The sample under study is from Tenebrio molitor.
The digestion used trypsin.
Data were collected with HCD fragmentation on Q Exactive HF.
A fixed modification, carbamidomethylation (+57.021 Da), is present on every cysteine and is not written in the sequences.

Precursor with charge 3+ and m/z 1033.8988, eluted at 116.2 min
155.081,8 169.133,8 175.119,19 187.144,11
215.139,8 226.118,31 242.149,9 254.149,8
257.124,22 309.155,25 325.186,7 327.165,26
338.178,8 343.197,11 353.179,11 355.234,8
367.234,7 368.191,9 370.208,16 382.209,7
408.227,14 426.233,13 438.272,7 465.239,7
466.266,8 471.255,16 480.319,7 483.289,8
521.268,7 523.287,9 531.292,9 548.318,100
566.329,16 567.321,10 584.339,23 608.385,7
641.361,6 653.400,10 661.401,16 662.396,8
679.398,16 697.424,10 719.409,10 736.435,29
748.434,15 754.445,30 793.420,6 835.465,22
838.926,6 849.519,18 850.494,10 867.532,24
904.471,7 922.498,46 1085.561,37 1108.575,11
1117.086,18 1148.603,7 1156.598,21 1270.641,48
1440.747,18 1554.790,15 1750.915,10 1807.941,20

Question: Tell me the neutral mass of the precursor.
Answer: M = (m/z − 1.00728) × 3 = 3098.675 Da.

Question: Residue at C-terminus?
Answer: Arginine, written R.

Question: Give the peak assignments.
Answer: 175.12 = y1 +R | 338.18 = y2 +Y | 548.32 = y4 +PL | 661.40 = y5 +L | 748.43 = y6 +S | 835.47 = y7 +S | 922.50 = y8 +S | 1085.56 = y9 +Y | 1156.60 = y10 +A | 1270.64 = y11 +N | 1440.75 = y13 +GI | 1554.79 = y14 +N | 1750.92 = y16 +PV | 1807.94 = y17 +G | 904.47 = y17 2+ | 1117.09 = y21 2+ | 215.14 = b2 +TI | 343.20 = b3 +Q | 471.26 = b4 +Q | 584.34 = b5 +L | 697.42 = b6 +L | 754.45 = b7 +G | 867.53 = b8 +I | 531.29 = y4-NH3 | 1108.58 = y21-NH3 2+ | 325.19 = b3-H2O | 566.33 = b5-H2O | 736.44 = b7-H2O | 849.52 = b8-H2O | 850.49 = b8-NH3 | 187.14 = a2 | 155.08 = internal GP | 226.12 = internal PQ | 242.15 = internal IQ | 254.15 = internal VGP | 257.12 = internal QQ | 309.16 = internal PQT-H2O | 327.17 = internal PQT | 355.23 = internal QLL | 368.19 = internal GPVN | 370.21 = internal IQQ | 426.23 = internal PQTV | 483.29 = internal IQQL

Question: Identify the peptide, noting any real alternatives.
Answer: TIQQLLGIPQTVGPVNGINAYSSSLPLYR - 99%

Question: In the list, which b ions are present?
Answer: b2, b3, b4, b5, b6, b7 and b8.